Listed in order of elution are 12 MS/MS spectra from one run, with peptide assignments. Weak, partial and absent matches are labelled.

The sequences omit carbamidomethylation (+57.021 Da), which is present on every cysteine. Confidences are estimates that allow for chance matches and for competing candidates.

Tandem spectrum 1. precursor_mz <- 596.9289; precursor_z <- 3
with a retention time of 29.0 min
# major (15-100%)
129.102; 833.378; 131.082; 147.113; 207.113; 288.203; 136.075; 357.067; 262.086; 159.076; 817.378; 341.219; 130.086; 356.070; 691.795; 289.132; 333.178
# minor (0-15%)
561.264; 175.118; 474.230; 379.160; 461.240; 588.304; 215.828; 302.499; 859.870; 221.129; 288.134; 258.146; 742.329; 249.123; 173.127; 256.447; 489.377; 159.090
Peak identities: 129.10 -> y1-H2O, 130.09 -> y1-NH3, 131.08 -> a2, 147.11 -> y1, 159.08 -> b2, 159.09 -> imm(W), 258.15 -> y2-H2O, 288.13 -> b3-H2O, 333.18 -> y3, 461.24 -> y4, 561.26 -> y9++, 691.80 -> y11++, 742.33 -> y12++, 833.38 -> y7
Call: ASFTCTCKPGW[+31.9898]QGEK
Confidence: 0.85
Competing matches: none close
Formula: C75H113N21O26S2
Bond coverage: 8 of 14
Protein: Vitamin K-dependent protein S (PROS1, P07225)

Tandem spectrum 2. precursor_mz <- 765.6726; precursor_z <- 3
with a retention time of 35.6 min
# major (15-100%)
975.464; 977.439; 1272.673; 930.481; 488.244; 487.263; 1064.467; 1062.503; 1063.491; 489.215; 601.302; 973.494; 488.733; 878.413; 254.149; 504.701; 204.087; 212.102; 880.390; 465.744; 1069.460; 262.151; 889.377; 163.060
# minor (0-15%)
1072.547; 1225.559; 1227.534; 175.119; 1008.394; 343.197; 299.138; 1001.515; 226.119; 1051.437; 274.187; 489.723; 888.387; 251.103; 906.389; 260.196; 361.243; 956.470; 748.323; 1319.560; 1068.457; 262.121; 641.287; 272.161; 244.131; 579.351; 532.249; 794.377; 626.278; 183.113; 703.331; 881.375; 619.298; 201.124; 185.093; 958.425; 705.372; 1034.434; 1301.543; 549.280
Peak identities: 175.12 -> y1, 244.13 -> y4++, 262.12 -> b2, 262.15 -> y2, 299.14 -> int SPN, 487.26 -> y4, 601.30 -> y5, 878.41 -> y7, 889.38 -> b8-H2O, 975.46 -> y8, 1062.50 -> y9, 1225.56 -> y10
Call: FNKN[+0.9840]N[+0.9840]EGTYYSPNYNPQSR
Confidence: 0.35
Competing matches: FNKN[+0.9840]NEGTYYSPN[+0.9840]YNPQSR (confidence 0.20); FNKNN[+0.9840]EGTYYSPN[+0.9840]YNPQSR (confidence 0.20); FN[+0.9840]KN[+0.9840]NEGTYYSPNYNPQSR (confidence 0.05)

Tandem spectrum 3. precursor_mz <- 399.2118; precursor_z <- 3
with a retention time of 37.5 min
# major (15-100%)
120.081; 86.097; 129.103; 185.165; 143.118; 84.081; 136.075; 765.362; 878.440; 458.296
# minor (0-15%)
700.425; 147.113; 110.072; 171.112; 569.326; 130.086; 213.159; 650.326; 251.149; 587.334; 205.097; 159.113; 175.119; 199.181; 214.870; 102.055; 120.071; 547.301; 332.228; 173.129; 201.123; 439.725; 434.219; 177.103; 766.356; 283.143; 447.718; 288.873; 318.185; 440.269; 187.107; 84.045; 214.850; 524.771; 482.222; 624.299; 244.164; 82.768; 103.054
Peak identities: 84.08 -> imm(K-NH3), 86.10 -> imm(L/I), 129.10 -> y1-H2O, 130.09 -> y1-NH3, 147.11 -> y1, 173.13 -> a2, 201.12 -> b2, 244.16 -> y2, 524.77 -> b10++, 547.30 -> y10++
Call: TVLSKMM[+15.9949]GSPK with an M+1 precursor
Confidence: 0.15
Competing matches: TVLSKM[+15.9949]MGSPK with an M+1 precursor (confidence 0.15)

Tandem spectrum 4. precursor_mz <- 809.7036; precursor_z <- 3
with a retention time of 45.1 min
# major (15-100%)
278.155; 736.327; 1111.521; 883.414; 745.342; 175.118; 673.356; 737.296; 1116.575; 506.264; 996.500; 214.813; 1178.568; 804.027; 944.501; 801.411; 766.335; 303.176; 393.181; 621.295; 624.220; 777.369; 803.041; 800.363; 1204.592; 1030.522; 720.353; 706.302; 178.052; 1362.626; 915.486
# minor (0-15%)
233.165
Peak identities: 278.16 -> y2, 393.18 -> y3, 506.26 -> y4, 621.30 -> y5, 624.22 -> b5-NH3, 706.30 -> b12-H2O++, 720.35 -> y6, 736.33 -> b6-H2O, 737.30 -> b6-NH3, 803.04 -> prec-H2O+++, 883.41 -> y7, 996.50 -> y8, 1111.52 -> y9
Call: QCSHQISACNKDIYVDLDMK with an M+2 precursor
Confidence: 0.80
Competing matches: none close

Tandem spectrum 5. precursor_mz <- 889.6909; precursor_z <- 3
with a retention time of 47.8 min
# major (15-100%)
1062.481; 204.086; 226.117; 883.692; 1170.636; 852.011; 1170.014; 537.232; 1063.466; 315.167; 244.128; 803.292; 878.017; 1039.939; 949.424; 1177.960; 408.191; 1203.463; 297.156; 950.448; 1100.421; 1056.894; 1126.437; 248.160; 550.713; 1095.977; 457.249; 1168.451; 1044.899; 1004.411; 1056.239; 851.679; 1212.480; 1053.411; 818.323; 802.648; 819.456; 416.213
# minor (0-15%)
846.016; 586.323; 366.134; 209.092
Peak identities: 226.12 -> b2-H2O, 244.13 -> b2, 248.16 -> y2, 297.16 -> b3-H2O, 315.17 -> b3, 408.19 -> y3, 416.21 -> b4, 537.23 -> y4, 550.71 -> y9++, 818.32 -> y14++, 883.69 -> prec-H2O+++, 1100.42 -> y9, 1126.44 -> y19++, 1168.45 -> y20-NH3++, 1203.46 -> y21-H2O++, 1212.48 -> y21++
Call: DKATFGCHDGYSLDGPEEIECTK with a calcium ion in place of two protons (+37.947 Da) (unlocalised)
Confidence: 0.40
Competing matches: none close

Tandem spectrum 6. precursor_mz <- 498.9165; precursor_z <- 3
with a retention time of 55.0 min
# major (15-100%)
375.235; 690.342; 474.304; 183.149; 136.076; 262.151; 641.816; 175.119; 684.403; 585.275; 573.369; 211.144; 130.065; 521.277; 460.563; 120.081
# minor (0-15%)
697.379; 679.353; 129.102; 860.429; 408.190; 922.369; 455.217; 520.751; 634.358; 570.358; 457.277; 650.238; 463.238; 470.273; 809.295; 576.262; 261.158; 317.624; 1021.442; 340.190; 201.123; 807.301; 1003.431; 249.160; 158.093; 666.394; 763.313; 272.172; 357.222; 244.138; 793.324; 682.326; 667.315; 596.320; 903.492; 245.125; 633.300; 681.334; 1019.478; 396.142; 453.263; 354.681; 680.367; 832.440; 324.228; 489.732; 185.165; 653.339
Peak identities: 158.09 -> y1-NH3, 175.12 -> y1, 183.15 -> a2, 201.12 -> int LS, 211.14 -> b2, 244.14 -> y2-H2O, 245.13 -> y2-NH3, 262.15 -> y2, 324.23 -> b3, 357.22 -> y3-H2O, 375.24 -> y3, 457.28 -> y4-NH3, 474.30 -> y4, 573.37 -> y5, 682.33 -> y13-H2O++, 684.40 -> y6-H2O, 793.32 -> b8, 903.49 -> y9, 922.37 -> b9, 1003.43 -> b10-H2O, 1021.44 -> b10
Call: IPIEDGSGEVVLSR, carrying an aluminium ion in place of three protons (+23.958 Da) at an undetermined site
Confidence: 0.90
Competing matches: none close
Protein: Complement C3 (C3, P01024)

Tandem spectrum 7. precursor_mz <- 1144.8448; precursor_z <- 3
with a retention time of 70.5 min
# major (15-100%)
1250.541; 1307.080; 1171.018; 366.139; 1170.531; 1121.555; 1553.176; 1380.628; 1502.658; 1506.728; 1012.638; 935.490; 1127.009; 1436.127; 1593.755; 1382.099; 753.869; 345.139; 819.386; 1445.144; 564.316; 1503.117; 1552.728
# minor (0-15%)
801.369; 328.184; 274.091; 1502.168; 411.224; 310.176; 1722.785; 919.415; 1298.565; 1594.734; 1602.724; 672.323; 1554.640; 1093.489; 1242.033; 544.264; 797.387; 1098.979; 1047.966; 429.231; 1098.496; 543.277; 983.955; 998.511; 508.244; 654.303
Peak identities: 310.18 -> b3-H2O, 328.18 -> b3, 345.14 -> int TDQ, 411.22 -> b4-H2O, 429.23 -> b4, 544.26 -> b5, 564.32 -> y4, 654.30 -> b6-H2O, 672.32 -> b6, 753.87 -> y14++, 797.39 -> y15++, 801.37 -> b7-H2O, 819.39 -> b7, 919.42 -> y17++, 935.49 -> y9, 983.96 -> y18++, 1047.97 -> y19++, 1098.50 -> y20++, 1121.56 -> y11, 1127.01 -> y21++, 1170.53 -> y22++, 1242.03 -> y23-NH3++, 1250.54 -> y23++, 1298.57 -> y24-NH3++, 1307.08 -> y24++, 1380.63 -> y25++, 1436.13 -> y26-NH3++, 1502.17 -> y27++, 1502.66 -> y27++ isotope, 1506.73 -> y14, 1593.76 -> y15, 1594.73 -> b14, 1722.79 -> y16
Call: EVVTDQFLCSGTQEDESPCKGESGGAVFLER with an M+1 precursor
Confidence: 0.85
Competing matches: none close
Formula: C143H223N39O55S2
Bond coverage: 18 of 30
Protein: Complement C2 (C2, P06681)

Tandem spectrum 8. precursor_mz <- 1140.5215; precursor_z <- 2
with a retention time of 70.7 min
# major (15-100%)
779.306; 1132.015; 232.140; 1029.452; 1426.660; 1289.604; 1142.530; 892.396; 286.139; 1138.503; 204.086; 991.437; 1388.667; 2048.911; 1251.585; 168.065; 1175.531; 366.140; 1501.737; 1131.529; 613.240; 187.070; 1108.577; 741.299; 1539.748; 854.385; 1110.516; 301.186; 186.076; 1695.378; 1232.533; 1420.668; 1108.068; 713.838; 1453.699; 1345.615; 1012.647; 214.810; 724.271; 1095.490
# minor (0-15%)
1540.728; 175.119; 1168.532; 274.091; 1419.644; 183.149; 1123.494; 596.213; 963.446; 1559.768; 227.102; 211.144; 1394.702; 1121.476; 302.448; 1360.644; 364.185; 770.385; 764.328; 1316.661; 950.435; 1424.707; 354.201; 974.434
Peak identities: 175.12 -> y1, 232.14 -> y2, 596.21 -> b5-NH3, 613.24 -> b5, 713.84 -> y12++, 724.27 -> b6-NH3, 741.30 -> b6, 770.39 -> y13++, 779.31 -> y7, 854.39 -> b7, 892.40 -> y8, 963.45 -> a8, 991.44 -> b8, 1029.45 -> y9, 1110.52 -> a9, 1121.48 -> b9-NH3, 1131.53 -> prec-H2O++, 1132.02 -> prec-NH3++, 1138.50 -> b9, 1142.53 -> y10, 1251.59 -> b10, 1289.60 -> y11, 1388.67 -> b11, 1426.66 -> y12, 1501.74 -> b12, 1539.75 -> y13, 1540.73 -> b13-H2O, 2048.91 -> b17
Call: CLN[-17.0265]NQQLHFLHIGSCQDGR
Confidence: 0.25
Competing matches: CLNN[-17.0265]QQLHFLHIGSCQDGR (confidence 0.25); CLNNQ[-17.0265]QLHFLHIGSCQDGR (confidence 0.20)

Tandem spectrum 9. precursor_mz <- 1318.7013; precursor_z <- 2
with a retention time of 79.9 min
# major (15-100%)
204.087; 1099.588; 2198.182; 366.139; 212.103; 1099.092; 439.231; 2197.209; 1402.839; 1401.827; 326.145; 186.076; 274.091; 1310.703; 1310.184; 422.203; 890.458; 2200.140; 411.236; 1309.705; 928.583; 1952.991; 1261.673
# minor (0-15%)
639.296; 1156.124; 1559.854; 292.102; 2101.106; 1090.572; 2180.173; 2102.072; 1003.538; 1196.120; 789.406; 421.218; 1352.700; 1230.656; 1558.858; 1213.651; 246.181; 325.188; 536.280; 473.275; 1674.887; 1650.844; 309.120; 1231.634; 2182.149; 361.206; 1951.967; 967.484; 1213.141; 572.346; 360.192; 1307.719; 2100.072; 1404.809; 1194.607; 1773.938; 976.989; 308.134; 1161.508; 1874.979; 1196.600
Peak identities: 212.10 -> b2, 246.18 -> y2, 308.13 -> b3-H2O, 309.12 -> b3-NH3, 325.19 -> int PNL, 326.15 -> b3, 361.21 -> y3, 411.24 -> a4, 421.22 -> b4-H2O, 422.20 -> b4-NH3, 439.23 -> b4, 536.28 -> b5, 639.30 -> int PPETVD, 789.41 -> y7, 890.46 -> y8, 1003.54 -> y9, 1090.57 -> y20-H2O++, 1099.59 -> y20++, 1156.12 -> y21++, 1196.12 -> b22++, 1213.14 -> y22++, 1213.65 -> y11-H2O, 1231.63 -> y11, 1261.67 -> y23++, 1309.71 -> prec-H2O++, 1310.18 -> prec-NH3++, 1559.85 -> y14, 1674.89 -> y15, 1773.94 -> y16, 1874.98 -> y17, 2101.11 -> y19, 2180.17 -> y20-H2O, 2198.18 -> y20
Call: NPNLPPETVDSLKN[+0.9840]ILTSNNIDVK
Confidence: 0.90
Competing matches: none close
Formula: C114H190N30O41
Bond coverage: 15 of 23
Protein: Apolipoprotein D (APOD, P05090)

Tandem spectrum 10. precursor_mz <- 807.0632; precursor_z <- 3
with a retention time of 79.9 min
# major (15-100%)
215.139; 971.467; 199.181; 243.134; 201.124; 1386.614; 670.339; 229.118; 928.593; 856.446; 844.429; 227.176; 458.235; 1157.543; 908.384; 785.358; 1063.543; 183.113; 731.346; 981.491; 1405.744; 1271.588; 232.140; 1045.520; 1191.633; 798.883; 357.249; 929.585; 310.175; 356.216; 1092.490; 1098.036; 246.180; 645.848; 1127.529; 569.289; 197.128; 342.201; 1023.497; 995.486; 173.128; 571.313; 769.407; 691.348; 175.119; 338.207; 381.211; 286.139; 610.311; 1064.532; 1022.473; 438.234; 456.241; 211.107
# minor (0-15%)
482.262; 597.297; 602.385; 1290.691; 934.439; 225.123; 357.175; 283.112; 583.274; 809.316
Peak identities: 175.12 -> y1, 215.14 -> a2, 225.12 -> b2-H2O, 232.14 -> y2, 243.13 -> b2, 338.21 -> b3-H2O, 356.22 -> b3, 357.18 -> y6-H2O++, 458.24 -> y4, 571.31 -> b5, 731.35 -> y6, 844.43 -> y7, 981.49 -> y8, 1127.53 -> y9-NH3
Call: ELLSQGATLSGW[+31.9898]YHLCLPEGR
Confidence: 0.35
Competing matches: none close

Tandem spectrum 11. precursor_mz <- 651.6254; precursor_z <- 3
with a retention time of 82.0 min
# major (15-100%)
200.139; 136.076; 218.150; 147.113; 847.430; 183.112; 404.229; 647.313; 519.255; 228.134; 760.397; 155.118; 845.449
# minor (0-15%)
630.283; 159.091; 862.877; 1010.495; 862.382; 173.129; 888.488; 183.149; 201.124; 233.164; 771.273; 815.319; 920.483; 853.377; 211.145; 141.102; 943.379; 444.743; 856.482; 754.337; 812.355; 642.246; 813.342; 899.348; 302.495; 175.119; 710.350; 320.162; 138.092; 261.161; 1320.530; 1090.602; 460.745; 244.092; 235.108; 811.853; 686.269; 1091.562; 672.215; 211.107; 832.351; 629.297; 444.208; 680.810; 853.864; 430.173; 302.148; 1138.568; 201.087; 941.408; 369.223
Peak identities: 136.08 -> imm(Y), 147.11 -> y1, 159.09 -> imm(W), 200.14 -> a2, 201.12 -> y2-NH3, 211.11 -> b2-NH3, 218.15 -> y2, 228.13 -> b2, 244.09 -> int QD, 404.23 -> y3, 430.17 -> int QDW, 444.21 -> b4, 519.26 -> y4, 629.30 -> y5-H2O, 630.28 -> y5-NH3, 647.31 -> y5, 760.40 -> y6, 815.32 -> b7, 847.43 -> y7, 943.38 -> b8, 1010.50 -> y8
Call: NLTDFAEQYSIQDWAK with an aluminium ion in place of three protons (+23.958 Da) (unlocalised)
Confidence: 0.90
Competing matches: none close
Protein: Apolipoprotein B-100 (APOB, P04114)

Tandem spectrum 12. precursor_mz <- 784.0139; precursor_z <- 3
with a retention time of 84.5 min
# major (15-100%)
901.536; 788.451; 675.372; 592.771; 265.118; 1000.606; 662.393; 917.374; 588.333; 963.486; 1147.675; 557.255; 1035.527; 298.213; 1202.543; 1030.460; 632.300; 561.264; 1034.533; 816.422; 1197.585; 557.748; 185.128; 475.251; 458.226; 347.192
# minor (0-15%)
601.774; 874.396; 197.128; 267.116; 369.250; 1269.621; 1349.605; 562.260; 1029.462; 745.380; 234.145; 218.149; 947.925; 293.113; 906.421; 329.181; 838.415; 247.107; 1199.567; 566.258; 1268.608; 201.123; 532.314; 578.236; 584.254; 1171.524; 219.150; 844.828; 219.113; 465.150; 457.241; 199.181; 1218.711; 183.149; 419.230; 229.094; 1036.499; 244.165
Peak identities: 234.15 -> y2, 265.12 -> a2, 293.11 -> b2, 662.39 -> y6, 874.40 -> y16++, 947.93 -> y17++, 1029.46 -> y18++, 1197.59 -> y11
Call: EYYFAEAQIADFSDPAFISK with a calcium ion in place of two protons (+37.947 Da); the site is not settled
Confidence: 0.35
Competing matches: none close

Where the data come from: The sample derives from Homo sapiens. Recorded for this sample: material: depleted plasma; time: baseline; treatment: none (pre-treatment); clinical group: axial spondyloarthritis, responder. The digest was prepared with trypsin. The instrument was Q Exactive HF.